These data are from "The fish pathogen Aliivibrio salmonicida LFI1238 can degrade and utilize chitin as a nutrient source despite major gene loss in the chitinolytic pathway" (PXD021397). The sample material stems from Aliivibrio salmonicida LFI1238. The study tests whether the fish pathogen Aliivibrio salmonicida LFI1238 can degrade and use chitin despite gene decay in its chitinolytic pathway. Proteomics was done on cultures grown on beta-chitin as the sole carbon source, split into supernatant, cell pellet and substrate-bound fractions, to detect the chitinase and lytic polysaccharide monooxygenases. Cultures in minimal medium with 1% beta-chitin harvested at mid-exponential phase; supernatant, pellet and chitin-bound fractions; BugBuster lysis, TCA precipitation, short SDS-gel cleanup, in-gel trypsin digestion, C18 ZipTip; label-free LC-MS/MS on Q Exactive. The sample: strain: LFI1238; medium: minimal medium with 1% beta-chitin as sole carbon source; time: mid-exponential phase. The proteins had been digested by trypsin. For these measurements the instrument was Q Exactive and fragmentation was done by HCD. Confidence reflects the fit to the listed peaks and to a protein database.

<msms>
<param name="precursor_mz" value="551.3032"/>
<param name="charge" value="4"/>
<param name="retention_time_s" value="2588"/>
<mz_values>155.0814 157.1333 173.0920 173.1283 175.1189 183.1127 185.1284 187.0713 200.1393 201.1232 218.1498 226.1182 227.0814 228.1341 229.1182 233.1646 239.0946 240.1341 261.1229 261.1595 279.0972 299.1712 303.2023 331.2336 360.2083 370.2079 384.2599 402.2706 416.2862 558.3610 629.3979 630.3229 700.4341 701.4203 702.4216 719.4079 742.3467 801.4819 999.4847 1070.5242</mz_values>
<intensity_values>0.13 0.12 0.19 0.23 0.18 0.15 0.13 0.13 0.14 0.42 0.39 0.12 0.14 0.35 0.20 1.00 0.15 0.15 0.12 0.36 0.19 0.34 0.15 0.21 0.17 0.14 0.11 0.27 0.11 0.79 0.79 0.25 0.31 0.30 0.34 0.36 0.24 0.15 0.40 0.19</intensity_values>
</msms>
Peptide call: LFGSIGNRDIADAATAAGVAIAK
Chance of being right: 90%
PTMs: none | Elemental formula: C96H160N28O31 | Precursor error: +1.5 ppm | Share of listed intensity explained: 64% | Bonds covered: 9 of 22 | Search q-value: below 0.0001 | Protein match: Large ribosomal subunit protein bL9 (rplI, B6EMP3) | Position in protein: 89-111 | Species: Aliivibrio salmonicida | Observed mass: 2201.184 Da
Explained peaks:
AT-H2O internal	155.0814
IA-CO internal	157.1333
AT internal	173.0920
IA internal	185.1284
AD internal	187.0713
y2-H2O	200.1393
y2-NH3	201.1232
y2	218.1498
AGV internal	228.1341
DI internal	229.1182
a2	233.1646
b2	261.1595
AAGV internal	299.1712
y3	331.2336
y4-H2O	384.2599
y4	402.2706
y6	558.3610
y7	629.3979
b12++	630.3229
y8	700.4341
y9	801.4819